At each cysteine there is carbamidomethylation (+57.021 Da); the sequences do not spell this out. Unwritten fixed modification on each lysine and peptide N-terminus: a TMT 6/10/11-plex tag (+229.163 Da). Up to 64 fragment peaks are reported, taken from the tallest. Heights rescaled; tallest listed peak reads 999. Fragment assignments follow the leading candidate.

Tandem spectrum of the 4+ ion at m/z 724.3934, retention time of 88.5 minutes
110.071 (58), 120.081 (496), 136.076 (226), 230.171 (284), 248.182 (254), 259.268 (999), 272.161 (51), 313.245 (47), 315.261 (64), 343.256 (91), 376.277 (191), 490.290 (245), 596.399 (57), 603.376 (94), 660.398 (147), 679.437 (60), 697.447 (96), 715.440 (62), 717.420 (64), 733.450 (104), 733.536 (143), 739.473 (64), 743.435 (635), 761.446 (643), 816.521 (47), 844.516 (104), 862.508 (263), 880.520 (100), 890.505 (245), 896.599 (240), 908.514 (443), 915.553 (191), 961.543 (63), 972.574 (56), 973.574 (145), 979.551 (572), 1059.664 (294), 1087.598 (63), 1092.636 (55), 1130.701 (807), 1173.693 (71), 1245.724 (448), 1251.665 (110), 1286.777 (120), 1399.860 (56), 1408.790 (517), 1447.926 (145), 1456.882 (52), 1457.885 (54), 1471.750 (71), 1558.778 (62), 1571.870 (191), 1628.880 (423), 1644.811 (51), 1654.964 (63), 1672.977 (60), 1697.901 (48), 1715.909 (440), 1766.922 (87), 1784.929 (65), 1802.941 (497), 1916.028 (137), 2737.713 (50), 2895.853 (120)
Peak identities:
376.277 y1 +K
733.536 y2 +K
896.599 y3 +Y
1059.664 y4 +Y
1130.701 y5 +A
1245.724 y6 +D
1408.790 y7 +Y
1571.870 y8 +Y
1628.880 y9 +G
1715.909 y10 +S
1802.941 y11 +S
1916.028 y12 +L
343.256 b1 +I
490.290 b2 +M[Oxidation]
603.376 b3 +L
660.398 b4 +G
761.446 b5 +T
908.514 b6 +F
979.551 b7 +A
1092.636 b8 +L
1697.901 y10-H2O
1784.929 y11-H2O
596.399 b4-CH4SO
697.447 b5-CH4SO
743.435 b5-H2O
844.516 b6-CH4SO
890.505 b6-H2O
915.553 b7-CH4SO
961.543 b7-H2O
315.261 a1
733.450 a5
880.520 a6
272.161 int LGT
120.081 immonium F
136.076 immonium Y
230.171 tag ion
ID: IM[Oxidation]LGTFALSSGYYDAYYKK (prob. 99%)
PTMs: oxidation on M2
Molecular formula: C128[13C]12H211N24[15N]3O36S
Share of listed intensity explained: 74%
Bonds covered: 18 of 18
Protein's organism: Bacillus subtilis
Neutral mass: 2893.544 Da
Stretches of unproven order: none

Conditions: Derived from Bacillus subtilis PY79. The sample: strain: PY79; material: mature spores; extract: high pH reversed-phase peptide fraction; fraction: 7. Protease for the digest: trypsin. Instrument = Orbitrap Fusion.